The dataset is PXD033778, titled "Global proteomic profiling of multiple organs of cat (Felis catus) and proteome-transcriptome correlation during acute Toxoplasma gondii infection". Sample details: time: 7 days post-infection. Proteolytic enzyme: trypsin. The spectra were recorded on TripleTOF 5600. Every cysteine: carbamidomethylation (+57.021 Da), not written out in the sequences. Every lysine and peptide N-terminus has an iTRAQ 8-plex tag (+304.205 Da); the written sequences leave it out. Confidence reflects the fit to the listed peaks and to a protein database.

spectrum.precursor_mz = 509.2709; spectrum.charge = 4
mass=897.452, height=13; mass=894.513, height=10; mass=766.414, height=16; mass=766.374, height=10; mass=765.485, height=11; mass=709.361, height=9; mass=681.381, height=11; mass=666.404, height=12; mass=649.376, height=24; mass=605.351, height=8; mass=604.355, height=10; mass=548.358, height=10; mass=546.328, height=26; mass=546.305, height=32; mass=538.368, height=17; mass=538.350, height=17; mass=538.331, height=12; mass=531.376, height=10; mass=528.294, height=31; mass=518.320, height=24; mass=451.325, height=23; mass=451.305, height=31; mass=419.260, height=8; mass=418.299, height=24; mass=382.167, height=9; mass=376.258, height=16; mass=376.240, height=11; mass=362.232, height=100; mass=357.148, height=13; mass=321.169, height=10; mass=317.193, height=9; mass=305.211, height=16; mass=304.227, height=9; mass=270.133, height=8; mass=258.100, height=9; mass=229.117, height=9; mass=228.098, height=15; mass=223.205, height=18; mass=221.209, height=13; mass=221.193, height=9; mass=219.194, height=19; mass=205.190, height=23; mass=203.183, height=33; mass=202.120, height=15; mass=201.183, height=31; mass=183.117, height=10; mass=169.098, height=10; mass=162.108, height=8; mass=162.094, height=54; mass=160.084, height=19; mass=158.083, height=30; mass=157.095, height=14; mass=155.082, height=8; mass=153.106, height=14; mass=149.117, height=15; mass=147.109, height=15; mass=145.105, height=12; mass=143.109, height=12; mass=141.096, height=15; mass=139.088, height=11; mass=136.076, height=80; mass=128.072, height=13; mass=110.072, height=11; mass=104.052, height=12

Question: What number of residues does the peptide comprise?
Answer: The peptide is 13 residues long.

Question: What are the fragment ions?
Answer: imm. M (104.05), imm. Y (136.08), b1 (362.23), y1 (451.33), a3 (518.32), y2 (538.35), b3 (546.33), y3-NH3 (649.38), y3 (666.40), y4 (765.49), b5 (766.41), y5 (894.51), b6 (897.45)

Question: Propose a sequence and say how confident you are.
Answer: GPSYGMSREVQSK
Chance of being right: 99%

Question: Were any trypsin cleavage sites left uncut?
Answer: Missed cleavages: 1; C-terminal to R8.